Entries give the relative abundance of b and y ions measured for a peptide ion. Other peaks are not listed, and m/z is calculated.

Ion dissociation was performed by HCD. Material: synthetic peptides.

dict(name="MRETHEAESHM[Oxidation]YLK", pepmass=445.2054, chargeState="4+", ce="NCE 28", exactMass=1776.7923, data=[(147.11,41,"y1"),(260.20,8,"y2"),(288.15,4,"b2"),(328.15,40,"b5^2"),(354.18,5,"y5^2"),(392.67,39,"b6^2"),(397.70,33,"y6^2"),(403.51,45,"b10^3"),(417.19,22,"b3"),(420.86,9,"y10^3"),(423.26,18,"y3"),(428.19,30,"b7^2"),(452.52,100,"b11^3"),(454.54,21,"y11^3"),(462.22,9,"y7^2"),(492.71,41,"b8^2"),(497.74,16,"y8^2"),(506.87,61,"b12^3"),(518.24,18,"b4"),(536.23,35,"b9^2"),(544.57,12,"b13^3"),(562.26,26,"y9^2"),(570.30,25,"y4"),(604.76,24,"b10^2"),(655.30,16,"b5"),(678.28,17,"b11^2"),(759.81,8,"b12^2"),(784.34,4,"b6"),(794.39,4,"y6")])

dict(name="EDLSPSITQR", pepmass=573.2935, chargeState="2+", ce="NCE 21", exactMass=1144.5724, data=[(175.12,2,"y1"),(245.08,14,"b2"),(303.18,2,"y2"),(351.20,35,"y6^2"),(358.16,13,"b3"),(394.72,12,"y7^2"),(404.23,15,"y3"),(445.19,22,"b4"),(451.26,3,"y8^2"),(508.77,1,"y9^2"),(517.31,3,"y4"),(542.25,1,"b5"),(604.34,4,"y5"),(629.28,1,"b6"),(701.39,100,"y6"),(742.36,2,"b7"),(788.43,26,"y7"),(843.41,1,"b8"),(901.51,7,"y8"),(971.47,1,"b9"),(1016.54,1,"y9")])

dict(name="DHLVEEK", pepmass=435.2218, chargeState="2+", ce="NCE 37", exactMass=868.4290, data=[(147.11,20,"y1"),(253.09,100,"b2"),(276.16,15,"y2"),(366.18,44,"b3"),(377.71,4,"y6^2"),(405.20,7,"y3"),(465.25,9,"b4"),(504.27,10,"y4"),(594.29,4,"b5"),(617.35,9,"y5")])

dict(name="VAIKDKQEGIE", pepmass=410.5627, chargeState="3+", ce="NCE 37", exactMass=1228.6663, data=[(148.06,100,"y1"),(171.11,38,"b2"),(261.14,5,"y2"),(447.21,2,"y4"),(473.75,2,"y8^2"),(527.32,5,"b5"),(655.41,2,"b6"),(703.36,3,"y6"),(818.39,4,"y7"),(912.51,4,"b8"),(946.48,6,"y8"),(969.54,3,"b9")])

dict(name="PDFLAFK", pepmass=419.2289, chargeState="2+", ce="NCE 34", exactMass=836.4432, data=[(147.11,100,"y1"),(213.09,67,"b2"),(294.18,88,"y2"),(360.16,59,"b3"),(365.22,61,"y3"),(473.24,25,"b4"),(478.30,25,"y4"),(544.28,18,"b5"),(625.37,31,"y5"),(740.40,74,"y6")])

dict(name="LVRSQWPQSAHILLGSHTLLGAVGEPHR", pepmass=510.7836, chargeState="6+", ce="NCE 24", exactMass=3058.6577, data=[(175.12,9,"y1"),(205.12,34,"y3^2"),(213.16,17,"b2"),(292.68,13,"b5^2"),(298.15,15,"y5^2"),(347.69,11,"y6^2"),(385.72,87,"b6^2"),(409.23,80,"y3"),(411.71,6,"y8^2"),(434.25,10,"b7^2"),(468.26,15,"y9^2"),(477.59,6,"y14^3"),(506.28,22,"b13^3"),(515.28,14,"y15^3"),(538.27,15,"y4"),(552.98,9,"y16^3"),(575.32,13,"y11^2"),(584.35,100,"b5"),(595.29,67,"y5"),(694.36,15,"y6"),(715.88,11,"y14^2"),(765.76,20,"b21^3"),(770.43,49,"b6"),(772.42,10,"y15^2"),(789.44,25,"b22^3"),(822.42,16,"y8")])

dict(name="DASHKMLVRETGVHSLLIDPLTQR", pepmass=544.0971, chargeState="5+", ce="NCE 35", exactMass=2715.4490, data=[(175.12,70,"y1"),(187.07,7,"b2"),(202.62,2,"y3^2"),(303.18,14,"y2"),(307.68,25,"y5^2"),(404.23,100,"y3"),(411.16,3,"b4"),(478.28,2,"y8^2"),(517.31,21,"y4"),(521.27,23,"b14^3"),(550.28,66,"b15^3"),(578.34,6,"y10^2"),(584.30,3,"b10^2"),(587.97,28,"b16^3"),(614.36,19,"y5"),(625.67,21,"b17^3"),(645.37,2,"y17^3"),(701.71,28,"b19^3"),(712.87,15,"b13^2"),(729.39,2,"y6"),(781.40,6,"b14^2"),(824.91,6,"b15^2"),(881.46,6,"b16^2"),(938.00,4,"b17^2"),(1052.05,2,"b19^2")])

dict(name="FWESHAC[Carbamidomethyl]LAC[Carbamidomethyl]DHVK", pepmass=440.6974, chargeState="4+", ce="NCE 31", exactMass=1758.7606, data=[(147.11,28,"y1"),(246.18,18,"y2"),(329.65,14,"y5^2"),(334.15,17,"b2"),(365.17,5,"y6^2"),(383.24,27,"y3"),(404.19,6,"y10^3"),(498.27,26,"y4"),(537.25,4,"y9^2"),(605.78,14,"y10^2"),(649.29,21,"y11^2"),(658.30,100,"y5"),(713.81,21,"y12^2"),(729.33,72,"y6"),(842.42,21,"y7"),(1002.45,5,"y8"),(1073.49,13,"y9")])

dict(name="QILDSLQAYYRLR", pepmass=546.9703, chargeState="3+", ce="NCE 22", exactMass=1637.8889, data=[(242.15,9,"b2"),(355.23,1,"b3"),(385.72,1,"y5^2"),(421.24,6,"y6^2"),(485.27,13,"y7^2"),(541.81,14,"y8^2"),(585.32,43,"y9^2"),(642.84,100,"y10^2"),(699.38,89,"y11^2"),(755.92,4,"y12^2")])

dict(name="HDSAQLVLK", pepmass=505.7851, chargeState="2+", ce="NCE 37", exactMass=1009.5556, data=[(147.11,66,"y1"),(253.09,54,"b2"),(260.20,43,"y2"),(270.11,16,"b5^2"),(326.66,7,"b6^2"),(340.13,7,"b3"),(359.27,8,"y3"),(411.16,21,"b4"),(472.35,6,"y4"),(539.22,90,"b5"),(652.30,100,"b6"),(751.37,29,"b7"),(758.48,13,"y7")])

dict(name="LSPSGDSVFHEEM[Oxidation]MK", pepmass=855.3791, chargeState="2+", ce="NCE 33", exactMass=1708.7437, data=[(147.11,7,"y1"),(201.12,7,"b2"),(278.15,5,"y2"),(425.19,5,"y3"),(484.20,1,"y7^2"),(554.23,6,"y4"),(557.26,2,"b6"),(577.25,5,"y9^2"),(634.77,1,"y10^2"),(644.29,2,"b7"),(663.28,9,"y11^2"),(683.27,10,"y5"),(706.79,12,"y12^2"),(743.36,1,"b8"),(755.32,100,"y13^2"),(798.84,20,"y14^2"),(820.33,17,"y6"),(967.40,21,"y7"),(1027.48,1,"b10"),(1066.47,5,"y8"),(1153.50,9,"y9"),(1268.53,3,"y10"),(1285.57,1,"b12"),(1325.55,5,"y11"),(1412.58,7,"y12"),(1509.63,6,"y13")])

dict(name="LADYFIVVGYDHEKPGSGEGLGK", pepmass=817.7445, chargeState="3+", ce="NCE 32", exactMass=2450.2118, data=[(147.11,10,"y1"),(185.13,48,"b2"),(204.13,25,"y2"),(300.16,97,"b3"),(317.22,7,"y3"),(374.24,26,"y4"),(401.21,4,"y9^2"),(463.22,11,"b4"),(503.28,5,"y5"),(560.30,8,"y6"),(598.31,25,"y12^2"),(610.29,26,"b5"),(647.34,8,"y7"),(655.82,6,"y13^2"),(704.36,10,"y8"),(723.37,5,"b6"),(737.35,11,"y14^2"),(765.86,65,"y15^2"),(801.41,100,"y9"),(815.40,68,"y16^2"),(864.93,77,"y17^2"),(921.47,59,"y18^2"),(929.51,34,"y10"),(946.46,3,"b17^2"),(995.01,41,"y19^2"),(1058.55,13,"y11"),(1076.54,13,"y20^2"),(1134.05,18,"y21^2"),(1169.57,11,"y22^2"),(1195.61,22,"y12"),(1310.63,9,"y13"),(1473.70,6,"y14"),(1522.72,2,"b13"),(1530.72,18,"y15"),(1629.79,10,"y16"),(1728.86,4,"y17")])

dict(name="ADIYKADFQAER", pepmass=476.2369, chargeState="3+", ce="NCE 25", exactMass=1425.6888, data=[(175.12,7,"y1"),(187.07,30,"b2"),(188.10,1,"y3^2"),(252.13,2,"y4^2"),(300.16,7,"b3"),(304.16,6,"y2"),(325.67,3,"y5^2"),(375.20,47,"y3"),(463.22,2,"b4"),(482.75,39,"y8^2"),(503.26,19,"y4"),(564.28,100,"y9^2"),(591.31,5,"b5"),(620.82,86,"y10^2"),(650.33,10,"y5"),(678.33,68,"y11^2"),(765.35,13,"y6"),(777.38,11,"b7"),(836.39,45,"y7"),(924.45,7,"b8"),(964.48,12,"y8"),(1127.55,2,"y9")])

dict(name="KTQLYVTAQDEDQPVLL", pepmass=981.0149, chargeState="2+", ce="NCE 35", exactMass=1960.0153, data=[(132.10,8,"y1"),(245.19,70,"y2"),(358.21,9,"b3"),(441.31,78,"y4"),(471.29,29,"b4"),(634.36,64,"b5"),(733.42,100,"b6"),(834.47,54,"b7"),(905.51,44,"b8"),(1033.57,37,"b9"),(1148.59,30,"b10"),(1277.64,11,"b11"),(1392.66,19,"b12")])